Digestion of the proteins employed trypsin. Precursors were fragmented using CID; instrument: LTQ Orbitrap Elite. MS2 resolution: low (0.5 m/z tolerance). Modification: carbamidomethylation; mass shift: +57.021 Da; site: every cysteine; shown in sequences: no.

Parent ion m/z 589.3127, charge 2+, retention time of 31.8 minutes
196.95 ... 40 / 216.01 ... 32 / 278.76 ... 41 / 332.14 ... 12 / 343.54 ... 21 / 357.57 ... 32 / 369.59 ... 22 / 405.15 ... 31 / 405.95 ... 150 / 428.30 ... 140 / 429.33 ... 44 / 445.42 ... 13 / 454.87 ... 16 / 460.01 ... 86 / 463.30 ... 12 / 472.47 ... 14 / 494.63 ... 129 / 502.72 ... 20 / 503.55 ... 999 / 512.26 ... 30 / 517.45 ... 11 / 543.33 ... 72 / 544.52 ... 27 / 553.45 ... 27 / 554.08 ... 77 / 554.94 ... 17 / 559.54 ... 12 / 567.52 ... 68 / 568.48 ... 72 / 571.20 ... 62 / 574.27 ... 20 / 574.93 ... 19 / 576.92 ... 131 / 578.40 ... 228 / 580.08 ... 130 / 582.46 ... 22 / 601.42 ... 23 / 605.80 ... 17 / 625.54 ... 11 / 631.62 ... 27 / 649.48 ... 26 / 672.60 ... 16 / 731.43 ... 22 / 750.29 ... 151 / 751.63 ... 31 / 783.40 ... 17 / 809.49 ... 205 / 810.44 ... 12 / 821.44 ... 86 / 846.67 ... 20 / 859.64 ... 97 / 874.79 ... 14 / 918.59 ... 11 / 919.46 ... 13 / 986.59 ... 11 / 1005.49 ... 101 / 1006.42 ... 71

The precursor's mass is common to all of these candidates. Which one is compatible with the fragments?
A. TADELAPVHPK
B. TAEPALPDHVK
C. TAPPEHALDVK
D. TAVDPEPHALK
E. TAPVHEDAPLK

Select E (TAPVHEDAPLK).

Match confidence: 0.99
Identified fragments:
- y9^2, 503.55
- y7, 809.49
- b7, 750.29
- y4, 428.30
- p-18^2, 580.08
- y9, 1005.49
- b9^2, 460.01
- b8, 821.44
- y5, 543.33
- y9 M+1, 1006.42
- y4 M+1, 429.33
- y7^2, 405.15
- y5 M+1, 544.52
- y7 M+1, 810.44